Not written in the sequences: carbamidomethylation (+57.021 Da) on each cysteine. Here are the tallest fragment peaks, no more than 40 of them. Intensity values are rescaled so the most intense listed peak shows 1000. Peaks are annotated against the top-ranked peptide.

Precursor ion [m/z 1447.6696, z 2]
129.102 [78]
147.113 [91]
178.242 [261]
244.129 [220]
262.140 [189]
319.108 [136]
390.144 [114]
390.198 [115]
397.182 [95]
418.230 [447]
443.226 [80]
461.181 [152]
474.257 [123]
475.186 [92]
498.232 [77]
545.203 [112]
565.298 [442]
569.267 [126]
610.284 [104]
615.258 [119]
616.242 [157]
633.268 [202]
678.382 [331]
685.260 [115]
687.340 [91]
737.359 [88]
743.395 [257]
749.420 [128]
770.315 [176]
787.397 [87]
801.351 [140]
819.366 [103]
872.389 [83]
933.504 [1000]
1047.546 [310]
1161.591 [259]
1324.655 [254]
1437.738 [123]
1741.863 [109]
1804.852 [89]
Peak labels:
ion	m/z
y1 +K	147.11
y2 +D	262.14
y4 +GV	418.23
y5 +F	565.30
y6 +L	678.38
y7 +A	749.42
y9 +PS	933.50
y10 +N	1047.55
y11 +N	1161.59
y12 +Y	1324.66
y13 +L	1437.74
y16 +GM(+15.99)Y	1804.85
b3 +TAA	244.13
b7	633.27
b9 +SV	819.37
y1-H2O	129.10
b6-CH4SO	498.23
b6-NH3	545.20
b7-CH4SO	569.27
b7-H2O	615.26
b7-NH3	616.24
b9-H2O	801.35
b10-H2O	872.39
int M(+15.99)GN	319.11
int AM(+15.99)GN	390.14
Best hit: TAAM(+15.99)GNASVAAEGM(+15.99)YLYNNPSALFGVDK
ID confidence: 0.99
Lower-ranked matches: none
Modified residues: oxidation on M4 and oxidation on M14 | Elemental formula: C125H192N32O43S2 | Theoretical neutral mass: 2893.3262 Da | Explained intensity: 73% | Observed mass: 2893.325 Da

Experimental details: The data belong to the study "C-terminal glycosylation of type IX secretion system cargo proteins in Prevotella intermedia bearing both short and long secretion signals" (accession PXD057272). Origin (species): Prevotella intermedia ATCC 25611 = DSM 20706. Sample conditions: strain: ATCC 25611; medium: brain-heart infusion and tryptic soy broth with hemin, vitamin K and cysteine; time: 24 h growth. Digestion was done with trypsin. Tandem mass spectra were obtained on Orbitrap Fusion Lumos.